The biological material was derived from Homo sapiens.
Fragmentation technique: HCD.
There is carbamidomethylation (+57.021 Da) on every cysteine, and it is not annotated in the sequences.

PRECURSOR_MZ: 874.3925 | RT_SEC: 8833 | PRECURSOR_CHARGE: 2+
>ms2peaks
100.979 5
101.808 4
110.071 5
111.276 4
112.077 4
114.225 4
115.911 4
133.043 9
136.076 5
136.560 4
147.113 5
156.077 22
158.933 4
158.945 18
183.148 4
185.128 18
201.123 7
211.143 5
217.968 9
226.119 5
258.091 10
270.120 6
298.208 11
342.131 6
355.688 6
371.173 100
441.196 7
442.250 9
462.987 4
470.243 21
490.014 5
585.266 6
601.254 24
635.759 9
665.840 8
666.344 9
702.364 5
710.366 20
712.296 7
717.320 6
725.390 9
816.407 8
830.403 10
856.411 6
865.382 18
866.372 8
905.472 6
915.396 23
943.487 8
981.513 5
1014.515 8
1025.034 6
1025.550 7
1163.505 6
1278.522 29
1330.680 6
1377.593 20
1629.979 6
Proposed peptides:
1. CPIVDTFWQTETGGH: 0.99
Elemental formula: C77H110N20O25S
Precursor mass error: +1.9 ppm
Matched intensity: 51%
From protein: Acetyl-coenzyme A synthetase, cytoplasmic (ACSS2, Q9NR19)
Precursor neutral mass: 1746.770 Da
Residues the ladder does not order: C1-P2, T6-F7, W8-Q9, T10-E11
Fragment matches:
- immonium H, 110.071
- a1, 133.043
- y1, 156.077
- int(PI-CO), 183.148
- int(PI), 211.143
- b2, 258.091
- y3, 270.120
- b3, 371.173
- b4, 470.243
- b5, 585.266
- y6, 601.254
- y7-NH3, 712.296
- p-H2O++, 865.382
- y8, 915.396
- y10, 1163.505
- y11, 1278.522
- b11, 1377.593